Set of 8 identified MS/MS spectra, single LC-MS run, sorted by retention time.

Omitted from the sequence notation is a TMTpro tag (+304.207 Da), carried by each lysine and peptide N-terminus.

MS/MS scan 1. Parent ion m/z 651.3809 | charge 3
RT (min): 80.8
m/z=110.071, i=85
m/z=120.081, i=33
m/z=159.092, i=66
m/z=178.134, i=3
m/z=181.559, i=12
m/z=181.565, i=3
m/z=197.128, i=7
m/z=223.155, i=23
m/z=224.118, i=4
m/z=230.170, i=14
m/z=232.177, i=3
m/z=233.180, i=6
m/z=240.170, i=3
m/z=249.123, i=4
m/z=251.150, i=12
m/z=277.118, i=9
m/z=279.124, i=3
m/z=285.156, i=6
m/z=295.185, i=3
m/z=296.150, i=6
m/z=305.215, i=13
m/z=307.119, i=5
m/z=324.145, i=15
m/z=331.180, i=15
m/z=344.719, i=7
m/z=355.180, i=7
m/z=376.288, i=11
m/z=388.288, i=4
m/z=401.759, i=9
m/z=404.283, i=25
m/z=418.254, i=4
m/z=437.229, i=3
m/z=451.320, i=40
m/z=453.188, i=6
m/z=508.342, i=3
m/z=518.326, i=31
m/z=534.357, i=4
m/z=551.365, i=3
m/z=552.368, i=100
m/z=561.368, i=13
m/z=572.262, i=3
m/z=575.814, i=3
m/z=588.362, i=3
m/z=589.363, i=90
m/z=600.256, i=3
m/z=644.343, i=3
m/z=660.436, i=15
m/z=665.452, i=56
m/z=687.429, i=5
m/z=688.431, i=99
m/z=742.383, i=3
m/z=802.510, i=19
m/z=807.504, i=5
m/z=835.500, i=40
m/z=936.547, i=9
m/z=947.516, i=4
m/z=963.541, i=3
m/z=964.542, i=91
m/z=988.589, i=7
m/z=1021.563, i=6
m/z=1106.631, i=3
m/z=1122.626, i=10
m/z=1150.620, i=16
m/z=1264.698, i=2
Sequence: VNAVFEWHITK
Confidence: very strong
Theoretical neutral mass: 1951.1177 Da
Bonds covered: 10 of 10
Order not fixed by the main ion series: none
Peak labels: 552.368 = y2 | 688.431 = b4 | 964.542 = b6 | 589.363 = b3 | 110.071 = H immonium | 159.092 = W immonium | 665.452 = y3 | 451.320 = y1 | 835.500 = b5 | 120.081 = F immonium | 518.326 = b2 | 404.283 = b1 | 223.155 = int. HI-CO | 802.510 = y4 | 1150.620 = b7 | 324.145 = int. WH | 660.436 = a4 | 561.368 = a3 | 305.215 = cleaved tag | 251.150 = int. HI | 376.288 = a1 | 1122.626 = a7 | 401.759 = y4++ | 936.547 = a6 | 277.118 = int. FE | 988.589 = y5 | 296.150 = int. WH-CO | 453.188 = int. EWH | 285.156 = int. NAV | 807.504 = a5 | 534.357 = y2-H2O | 947.516 = b6-NH3 | 249.123 = int. FE-CO | 437.229 = int. WHI | 644.343 = b8++ | 600.256 = int. FEWH | 1264.698 = y7

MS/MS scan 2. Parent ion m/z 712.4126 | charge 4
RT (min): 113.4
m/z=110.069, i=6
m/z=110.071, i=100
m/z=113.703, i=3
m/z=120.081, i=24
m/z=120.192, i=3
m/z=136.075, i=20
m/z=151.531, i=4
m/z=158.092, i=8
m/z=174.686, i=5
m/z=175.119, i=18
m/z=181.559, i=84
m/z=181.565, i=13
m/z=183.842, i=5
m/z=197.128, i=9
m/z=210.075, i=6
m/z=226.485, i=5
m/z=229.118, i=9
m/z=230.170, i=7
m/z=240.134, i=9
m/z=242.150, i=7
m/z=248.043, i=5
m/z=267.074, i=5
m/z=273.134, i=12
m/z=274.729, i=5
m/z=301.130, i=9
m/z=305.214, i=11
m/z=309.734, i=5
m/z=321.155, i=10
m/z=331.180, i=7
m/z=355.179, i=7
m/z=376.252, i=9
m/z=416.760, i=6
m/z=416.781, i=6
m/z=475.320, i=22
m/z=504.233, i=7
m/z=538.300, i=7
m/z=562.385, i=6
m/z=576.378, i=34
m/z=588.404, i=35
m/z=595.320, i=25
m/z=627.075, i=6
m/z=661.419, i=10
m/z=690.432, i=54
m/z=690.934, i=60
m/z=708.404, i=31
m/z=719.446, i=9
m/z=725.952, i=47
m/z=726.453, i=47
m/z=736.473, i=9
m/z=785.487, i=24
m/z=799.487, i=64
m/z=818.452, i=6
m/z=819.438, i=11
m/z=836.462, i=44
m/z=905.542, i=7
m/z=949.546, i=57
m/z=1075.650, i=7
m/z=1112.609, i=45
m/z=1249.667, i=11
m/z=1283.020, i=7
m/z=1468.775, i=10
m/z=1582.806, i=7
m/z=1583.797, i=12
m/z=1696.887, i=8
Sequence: AVLMKIDAFHYIQLGTVYR
Confidence: very strong
Theoretical neutral mass: 2845.6174 Da
Bonds covered: 16 of 18
Order not fixed by the main ion series: T16-Y18
Peak labels: 110.071 = H immonium | 799.487 = b9++ | 690.934 = b7++ M+1 | 949.546 = y8 | 690.432 = b7++ | 725.952 = b8++ | 726.453 = b8++ M+1 | 1112.609 = y9 | 836.462 = y7 | 588.404 = b3 | 576.378 = b5++ | 708.404 = y6 | 595.320 = y5 | 120.081 = F immonium | 475.320 = b2 | 136.075 = Y immonium | 175.119 = y1 | 1583.797 = y13 M+1 | 273.134 = int. HY-CO | 819.438 = y7-NH3 | 305.214 = cleaved tag | 1249.667 = y10 | 321.155 = y2-NH3 | 661.419 = int. KID | 719.446 = b4 | 229.118 = int. ID | 376.252 = b1 | 301.130 = int. HY | 158.092 = y1-NH3 | 538.300 = y4 | 1582.806 = y13 | 242.150 = int. IQ | 818.452 = y7-H2O

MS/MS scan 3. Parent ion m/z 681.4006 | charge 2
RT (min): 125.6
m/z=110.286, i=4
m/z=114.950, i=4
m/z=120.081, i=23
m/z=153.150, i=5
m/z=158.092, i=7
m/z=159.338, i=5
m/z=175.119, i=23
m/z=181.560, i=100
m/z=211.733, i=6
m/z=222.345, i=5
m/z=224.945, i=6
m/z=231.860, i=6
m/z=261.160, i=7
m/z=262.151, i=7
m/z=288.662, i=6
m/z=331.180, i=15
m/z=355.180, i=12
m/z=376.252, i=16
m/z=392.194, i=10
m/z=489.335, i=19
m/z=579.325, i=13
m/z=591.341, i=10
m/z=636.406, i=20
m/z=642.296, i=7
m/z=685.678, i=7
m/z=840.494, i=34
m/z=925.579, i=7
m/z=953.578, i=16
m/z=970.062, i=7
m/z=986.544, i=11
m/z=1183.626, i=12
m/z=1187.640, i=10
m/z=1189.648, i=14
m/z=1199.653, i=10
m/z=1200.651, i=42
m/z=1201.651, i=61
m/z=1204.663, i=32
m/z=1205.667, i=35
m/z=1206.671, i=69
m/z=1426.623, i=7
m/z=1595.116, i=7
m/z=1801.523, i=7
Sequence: ALFFGLFSR
Confidence: very strong
Theoretical neutral mass: 1360.7828 Da
Bonds covered: 8 of 8
Order not fixed by the main ion series: none
Peak labels: 840.494 = b5 | 175.119 = y1 | 120.081 = F immonium | 636.406 = b3 | 489.335 = b2 | 953.578 = b6 | 376.252 = b1 | 579.325 = y5 | 986.544 = y8 | 392.194 = y3-NH3 | 925.579 = a6 | 158.092 = y1-NH3 | 262.151 = y2

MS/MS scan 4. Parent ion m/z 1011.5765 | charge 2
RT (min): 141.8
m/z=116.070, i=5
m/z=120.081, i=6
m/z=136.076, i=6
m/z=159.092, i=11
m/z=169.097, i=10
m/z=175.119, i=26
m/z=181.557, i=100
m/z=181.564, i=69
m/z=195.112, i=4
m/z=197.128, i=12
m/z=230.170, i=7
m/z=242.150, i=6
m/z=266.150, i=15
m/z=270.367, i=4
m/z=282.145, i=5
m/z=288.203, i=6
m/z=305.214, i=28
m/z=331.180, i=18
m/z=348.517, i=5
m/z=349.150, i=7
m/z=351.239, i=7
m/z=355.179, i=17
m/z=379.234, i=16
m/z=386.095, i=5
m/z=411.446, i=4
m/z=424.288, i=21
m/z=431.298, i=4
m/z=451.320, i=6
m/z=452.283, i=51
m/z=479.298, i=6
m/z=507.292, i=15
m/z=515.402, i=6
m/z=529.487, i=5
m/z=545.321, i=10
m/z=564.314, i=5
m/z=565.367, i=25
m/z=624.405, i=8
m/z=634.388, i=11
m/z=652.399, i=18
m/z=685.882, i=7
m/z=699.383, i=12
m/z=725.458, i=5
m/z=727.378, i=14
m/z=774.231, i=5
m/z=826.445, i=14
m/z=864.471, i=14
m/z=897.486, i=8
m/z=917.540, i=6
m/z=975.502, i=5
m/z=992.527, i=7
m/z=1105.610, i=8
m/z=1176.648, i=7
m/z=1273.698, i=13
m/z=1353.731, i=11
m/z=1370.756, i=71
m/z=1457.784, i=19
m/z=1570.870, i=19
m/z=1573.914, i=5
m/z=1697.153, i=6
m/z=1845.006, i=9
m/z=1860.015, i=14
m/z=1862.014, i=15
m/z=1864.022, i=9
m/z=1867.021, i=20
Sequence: FLSPPALQGYVAWLR
Confidence: very strong
Theoretical neutral mass: 2021.1423 Da
Bonds covered: 11 of 14
Order not fixed by the main ion series: G9-V11, A12-W13
Peak labels: 1370.756 = y12 | 452.283 = b1 | 305.214 = cleaved tag | 175.119 = y1 | 565.367 = b2 | 424.288 = a1 | 1570.870 = y14 | 1457.784 = y13 | 652.399 = b3 | 379.234 = int. PPAL | 507.292 = int. PPALQ | 266.150 = int. PPA | 864.471 = y7 | 1273.698 = y11 | 159.092 = W immonium | 634.388 = b3-H2O | 1353.731 = y12-NH3 | 169.097 = int. PA | 545.321 = y4 | 624.405 = a3 | 1105.610 = y9 | 1176.648 = y10 | 685.882 = y12++ | 349.150 = int. QGY | 992.527 = y8 | 120.081 = F immonium | 242.150 = int. LQ | 917.540 = b6 | 136.076 = Y immonium | 288.203 = y2 | 975.502 = y8-NH3 | 564.314 = int. PPALQG | 282.145 = int. SPP | 195.112 = int. PP

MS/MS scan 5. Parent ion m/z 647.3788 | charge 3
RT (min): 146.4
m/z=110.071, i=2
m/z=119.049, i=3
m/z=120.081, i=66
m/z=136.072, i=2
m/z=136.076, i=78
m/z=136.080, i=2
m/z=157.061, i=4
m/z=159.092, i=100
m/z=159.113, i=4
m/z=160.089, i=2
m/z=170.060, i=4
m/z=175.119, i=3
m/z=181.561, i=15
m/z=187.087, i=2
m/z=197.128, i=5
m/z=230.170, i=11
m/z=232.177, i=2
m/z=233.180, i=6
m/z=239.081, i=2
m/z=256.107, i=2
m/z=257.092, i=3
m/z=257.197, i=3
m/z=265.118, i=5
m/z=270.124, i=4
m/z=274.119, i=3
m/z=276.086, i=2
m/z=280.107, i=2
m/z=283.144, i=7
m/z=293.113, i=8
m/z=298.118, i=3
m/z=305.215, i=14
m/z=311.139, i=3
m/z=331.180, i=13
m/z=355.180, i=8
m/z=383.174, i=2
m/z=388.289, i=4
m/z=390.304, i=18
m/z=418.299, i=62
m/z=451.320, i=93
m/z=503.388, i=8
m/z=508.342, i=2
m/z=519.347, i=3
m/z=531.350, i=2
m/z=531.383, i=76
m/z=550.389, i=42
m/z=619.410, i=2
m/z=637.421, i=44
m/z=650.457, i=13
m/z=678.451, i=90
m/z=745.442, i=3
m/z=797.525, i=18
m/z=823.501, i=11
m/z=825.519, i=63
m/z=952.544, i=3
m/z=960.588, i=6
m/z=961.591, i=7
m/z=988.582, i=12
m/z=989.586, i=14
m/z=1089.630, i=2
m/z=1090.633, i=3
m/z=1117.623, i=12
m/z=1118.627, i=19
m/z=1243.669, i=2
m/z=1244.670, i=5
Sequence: LIFFYEWSVK
Confidence: very strong
Theoretical neutral mass: 1939.1105 Da
Bonds covered: 9 of 9
Order not fixed by the main ion series: none
Peak labels: 159.092 = W immonium | 451.320 = y1 | 678.451 = b3 | 136.076 = Y immonium | 531.383 = b2 | 120.081 = F immonium | 825.519 = b4 | 418.299 = b1 | 637.421 = y3 | 550.389 = y2 | 390.304 = a1 | 797.525 = a4 | 305.215 = cleaved tag | 989.586 = b5 M+1 | 650.457 = a3 | 1117.623 = b6 | 988.582 = b5 | 823.501 = y4 | 293.113 = int. YE | 503.388 = a2 | 283.144 = int. FY-CO | 961.591 = a5 M+1 | 960.588 = a5 | 265.118 = int. YE-CO | 1244.670 = y7-H2O | 311.139 = int. FY | 274.119 = int. WS | 1090.633 = a6 M+1 | 952.544 = y5 | 619.410 = y3-H2O | 1089.630 = a6 | 256.107 = int. WS-H2O

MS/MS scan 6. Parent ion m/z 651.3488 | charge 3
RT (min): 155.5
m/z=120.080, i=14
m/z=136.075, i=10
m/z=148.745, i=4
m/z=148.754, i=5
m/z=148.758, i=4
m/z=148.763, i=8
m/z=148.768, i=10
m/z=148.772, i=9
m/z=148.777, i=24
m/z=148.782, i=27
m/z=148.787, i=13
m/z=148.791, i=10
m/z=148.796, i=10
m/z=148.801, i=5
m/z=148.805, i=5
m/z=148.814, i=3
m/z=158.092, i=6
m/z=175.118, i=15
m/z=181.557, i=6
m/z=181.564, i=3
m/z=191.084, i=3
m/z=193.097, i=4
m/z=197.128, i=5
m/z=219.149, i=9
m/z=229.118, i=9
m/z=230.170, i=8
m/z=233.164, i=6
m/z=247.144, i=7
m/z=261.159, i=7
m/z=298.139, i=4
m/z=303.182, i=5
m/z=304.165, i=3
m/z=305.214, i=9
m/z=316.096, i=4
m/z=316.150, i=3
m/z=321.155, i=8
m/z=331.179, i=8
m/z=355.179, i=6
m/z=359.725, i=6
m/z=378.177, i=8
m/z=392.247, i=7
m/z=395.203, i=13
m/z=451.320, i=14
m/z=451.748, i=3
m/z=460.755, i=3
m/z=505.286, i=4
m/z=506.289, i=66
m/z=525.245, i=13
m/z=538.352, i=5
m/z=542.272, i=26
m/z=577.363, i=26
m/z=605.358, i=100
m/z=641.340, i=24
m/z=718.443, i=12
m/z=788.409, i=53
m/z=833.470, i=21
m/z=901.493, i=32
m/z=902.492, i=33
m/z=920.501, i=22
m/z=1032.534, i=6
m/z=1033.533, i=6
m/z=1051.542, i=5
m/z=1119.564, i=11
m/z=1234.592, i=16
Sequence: SNVIDSMLFVFGYR
Confidence: very strong
Theoretical neutral mass: 1951.0198 Da
Bonds covered: 12 of 13
Order not fixed by the main ion series: G12-Y13
Peak labels: 605.358 = b3 | 506.289 = b2 | 788.409 = y6 | 902.492 = b6-H2O | 901.493 = y7 | 577.363 = a3 | 542.272 = y4 | 641.340 = y5 | 920.501 = b6 | 833.470 = b5 | 1234.592 = y10 | 175.118 = y1 | 120.080 = F immonium | 395.203 = y3 | 525.245 = y4-NH3 | 718.443 = b4 | 1119.564 = y9 | 136.075 = Y immonium | 219.149 = int. FV-CO | 229.118 = int. ID | 305.214 = cleaved tag | 321.155 = y2-NH3 | 378.177 = y3-NH3 | 261.159 = int. LF | 247.144 = int. FV | 392.247 = b1 | 1033.533 = b7-H2O | 233.164 = int. LF-CO | 1032.534 = y8 | 158.092 = y1-NH3 | 1051.542 = b7 | 298.139 = int. IDS-H2O | 316.150 = int. IDS | 304.165 = int. VFG

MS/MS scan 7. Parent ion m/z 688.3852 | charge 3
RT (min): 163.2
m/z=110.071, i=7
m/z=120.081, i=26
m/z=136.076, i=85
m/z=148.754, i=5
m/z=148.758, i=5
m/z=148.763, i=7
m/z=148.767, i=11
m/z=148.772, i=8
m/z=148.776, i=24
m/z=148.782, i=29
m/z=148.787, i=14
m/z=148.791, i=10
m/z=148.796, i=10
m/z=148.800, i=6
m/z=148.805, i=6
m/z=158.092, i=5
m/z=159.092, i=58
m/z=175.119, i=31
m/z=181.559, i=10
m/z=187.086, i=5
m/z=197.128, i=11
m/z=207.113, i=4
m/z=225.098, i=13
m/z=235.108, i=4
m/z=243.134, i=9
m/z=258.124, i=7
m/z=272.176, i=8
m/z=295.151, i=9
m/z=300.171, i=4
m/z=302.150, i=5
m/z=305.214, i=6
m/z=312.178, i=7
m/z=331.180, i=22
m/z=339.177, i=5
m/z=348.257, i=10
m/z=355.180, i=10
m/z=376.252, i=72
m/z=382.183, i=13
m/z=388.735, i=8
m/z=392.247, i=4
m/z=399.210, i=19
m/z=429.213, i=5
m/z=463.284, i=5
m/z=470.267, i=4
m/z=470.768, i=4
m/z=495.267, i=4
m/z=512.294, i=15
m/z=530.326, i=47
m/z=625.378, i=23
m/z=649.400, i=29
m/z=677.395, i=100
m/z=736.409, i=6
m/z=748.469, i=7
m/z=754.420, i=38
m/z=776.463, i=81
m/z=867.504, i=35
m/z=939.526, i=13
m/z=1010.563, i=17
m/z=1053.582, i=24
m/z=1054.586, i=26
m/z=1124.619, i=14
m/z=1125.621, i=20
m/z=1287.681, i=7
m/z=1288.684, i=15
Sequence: APGFVYAWLELISHR
Confidence: very strong
Theoretical neutral mass: 2062.1325 Da
Bonds covered: 13 of 14
Order not fixed by the main ion series: P2-G3
Peak labels: 677.395 = b4 | 136.076 = Y immonium | 776.463 = b5 | 376.252 = b1 | 159.092 = W immonium | 530.326 = b3 | 754.420 = y6 | 867.504 = y7 | 175.119 = y1 | 649.400 = a4 | 120.081 = F immonium | 1054.586 = y8 M+1 | 1053.582 = y8 | 625.378 = y5 | 399.210 = y3 | 1010.563 = b7 | 512.294 = y4 | 1124.619 = y9 | 225.098 = int. SH | 939.526 = b6 | 382.183 = y3-NH3 | 348.257 = a1 | 295.151 = y2-NH3 | 243.134 = int. LE | 272.176 = int. WL-CO | 258.124 = int. AW | 1287.681 = y10 | 312.178 = y2 | 748.469 = a5 | 110.071 = H immonium | 736.409 = y6-H2O | 305.214 = cleaved tag | 158.092 = y1-NH3 | 429.213 = int. WLE | 302.150 = int. PGF | 207.113 = int. YA-CO | 495.267 = y4-NH3 | 300.171 = int. WL | 235.108 = int. YA

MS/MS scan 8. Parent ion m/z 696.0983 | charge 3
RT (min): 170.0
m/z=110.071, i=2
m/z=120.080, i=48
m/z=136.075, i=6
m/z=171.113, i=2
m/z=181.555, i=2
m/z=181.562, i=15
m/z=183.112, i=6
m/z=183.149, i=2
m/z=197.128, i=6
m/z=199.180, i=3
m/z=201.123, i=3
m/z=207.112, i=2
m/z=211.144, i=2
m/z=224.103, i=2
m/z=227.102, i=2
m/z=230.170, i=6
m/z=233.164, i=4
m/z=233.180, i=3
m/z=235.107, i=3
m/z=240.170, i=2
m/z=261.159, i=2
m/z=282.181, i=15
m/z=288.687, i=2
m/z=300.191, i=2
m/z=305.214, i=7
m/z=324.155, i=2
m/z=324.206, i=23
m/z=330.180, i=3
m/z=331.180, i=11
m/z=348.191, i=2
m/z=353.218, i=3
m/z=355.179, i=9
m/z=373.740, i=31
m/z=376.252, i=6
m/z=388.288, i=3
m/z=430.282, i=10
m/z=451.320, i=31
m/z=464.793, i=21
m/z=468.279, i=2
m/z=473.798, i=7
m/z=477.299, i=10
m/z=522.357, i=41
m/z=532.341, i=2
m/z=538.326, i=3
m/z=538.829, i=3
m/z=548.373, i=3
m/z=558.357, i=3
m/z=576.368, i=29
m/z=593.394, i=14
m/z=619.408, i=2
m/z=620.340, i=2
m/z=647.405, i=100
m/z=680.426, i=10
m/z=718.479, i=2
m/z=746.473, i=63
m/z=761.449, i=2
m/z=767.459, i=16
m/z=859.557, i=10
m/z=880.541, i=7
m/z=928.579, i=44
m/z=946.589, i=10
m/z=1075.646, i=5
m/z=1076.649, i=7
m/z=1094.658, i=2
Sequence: ATVAVLSFILSSAAK
Confidence: very strong
Theoretical neutral mass: 2085.2695 Da
Bonds covered: 13 of 14
Order not fixed by the main ion series: F8-I9
Peak labels: 647.405 = b4 | 746.473 = b5 | 120.080 = F immonium | 928.579 = b7-H2O | 522.357 = y2 | 451.320 = y1 | 576.368 = b3 | 767.459 = y5 | 282.181 = int. VLS-H2O | 593.394 = y3 | 477.299 = b2 | 946.589 = b7 | 680.426 = y4 | 859.557 = b6 | 305.214 = cleaved tag | 880.541 = y6 | 183.112 = int. TV-H2O | 376.252 = b1 | 1075.646 = b8-H2O | 233.164 = int. FI-CO | 201.123 = int. TV | 558.357 = b3-H2O | 235.107 = int. SF | 548.373 = a3 | 330.180 = int. LSF-H2O | 348.191 = int. LSF | 300.191 = int. VLS | 261.159 = int. FI | 207.112 = int. SF-CO | 288.687 = y3-NH3++ | 619.408 = a4 | 718.479 = a5 | 171.113 = int. VA

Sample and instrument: In terms of species, the sample is from Homo sapiens. The study develops a plate-based, low-input, 18-plex TMT reactive cysteine profiling platform and uses it to screen electrophile libraries and covalent drugs for cysteine engagement in native human cell proteomes. Compound-treated lysates are labelled with a desthiobiotin iodoacetamide probe, multiplexed with TMT, enriched on streptavidin and analysed by LC-MS/MS. The protein sample was treated with trypsin for digestion. Acquisition details: instrument Orbitrap Eclipse, fragmentation HCD.